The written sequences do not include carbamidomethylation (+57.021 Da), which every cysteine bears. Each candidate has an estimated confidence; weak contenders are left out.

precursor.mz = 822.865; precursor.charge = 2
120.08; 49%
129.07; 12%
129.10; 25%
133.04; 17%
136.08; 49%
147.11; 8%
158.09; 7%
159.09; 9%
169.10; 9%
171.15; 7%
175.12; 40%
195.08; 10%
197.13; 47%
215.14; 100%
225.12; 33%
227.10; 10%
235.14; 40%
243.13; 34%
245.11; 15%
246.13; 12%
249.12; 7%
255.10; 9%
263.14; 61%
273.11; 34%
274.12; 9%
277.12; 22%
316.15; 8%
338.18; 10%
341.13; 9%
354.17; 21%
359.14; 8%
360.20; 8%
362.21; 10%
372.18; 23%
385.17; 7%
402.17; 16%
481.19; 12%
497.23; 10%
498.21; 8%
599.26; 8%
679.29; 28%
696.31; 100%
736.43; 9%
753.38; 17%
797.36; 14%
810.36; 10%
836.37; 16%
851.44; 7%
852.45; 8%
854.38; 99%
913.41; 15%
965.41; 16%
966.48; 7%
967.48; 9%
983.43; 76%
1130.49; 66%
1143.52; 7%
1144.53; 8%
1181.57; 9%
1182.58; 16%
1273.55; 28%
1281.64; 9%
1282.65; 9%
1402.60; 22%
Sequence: EIEE[+14.0157]FEGTPTCYR [0.90]
Modifications: methylation on E4 | Protein match: Outer membrane hemin-binding protein A (TDE_2056, Q73L10) | Protein positions: 363-375 | Species: Treponema denticola | Precursor neutral mass: 1643.715 Da | Order not fixed by the main ion series: E1-I2
Labelled peaks: Imm-F at 120.08 | Imm-C(cam) at 133.04 | Imm-Y at 136.08 | y1-NH3 at 158.09 | y1 at 175.12 | a2 at 215.14 | b2-H2O at 225.12 | b2 at 243.13 | internal FE-CO at 249.12 | internal EE[+14.0157]-H2O at 255.10 | internal EE[+14.0157] at 273.11 | internal FE at 277.12 | y2 at 338.18 | internal PTC-H2O at 341.13 | b3-H2O at 354.17 | internal PTC at 359.14 | b3 at 372.18 | internal EGTP at 385.17 | y3-NH3 at 481.19 | b4-H2O at 497.23 | y3 at 498.21 | y4 at 599.26 | y5-NH3 at 679.29 | y5 at 696.31 | y6 at 797.36 | y7-H2O at 836.37 | y7 at 854.38 | y8-H2O at 965.41 | y8 at 983.43 | y9 at 1130.49 | y10 at 1273.55 | y11 at 1402.60

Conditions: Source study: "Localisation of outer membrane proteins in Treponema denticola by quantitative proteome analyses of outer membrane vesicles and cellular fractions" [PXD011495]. The sample was sourced from Treponema denticola ATCC 35405. Conditions of this sample: strain: ATCC 35405. The enzyme used for digestion was trypsin. Mass spectrometer used: Q Exactive.